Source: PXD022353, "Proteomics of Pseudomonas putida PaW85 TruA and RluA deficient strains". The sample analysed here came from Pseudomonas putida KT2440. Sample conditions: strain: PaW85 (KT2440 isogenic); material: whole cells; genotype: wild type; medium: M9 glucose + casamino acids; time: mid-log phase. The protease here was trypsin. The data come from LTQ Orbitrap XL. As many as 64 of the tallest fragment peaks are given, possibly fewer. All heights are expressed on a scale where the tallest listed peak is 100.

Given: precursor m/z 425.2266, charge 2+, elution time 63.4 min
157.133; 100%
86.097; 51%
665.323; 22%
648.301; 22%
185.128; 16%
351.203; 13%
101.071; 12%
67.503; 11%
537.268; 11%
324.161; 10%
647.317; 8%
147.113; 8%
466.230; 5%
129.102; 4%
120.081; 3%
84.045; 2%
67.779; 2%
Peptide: AIQADGFK (99%)
Modifications: none
Calculated mass: 848.4392 Da
Precursor mass error: -0.7 ppm
Bond coverage: 5 of 7
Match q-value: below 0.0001
From protein: Cold shock protein CapB (capB, Q88NV5)
Neutral mass: 848.439 Da
Stretches of unproven order: A1-I2, G6-F7
Assignments: 84.045 imm Q-NH3 | 86.097 imm L/I | 101.071 imm Q | 120.081 imm F | 129.102 y1-H2O | 147.113 y1 | 157.133 a2 | 185.128 b2 | 324.161 y6-H2O²⁺ | 351.203 y3 | 466.230 y4 | 537.268 y5 | 647.317 y6-H2O | 648.301 y6-NH3 | 665.323 y6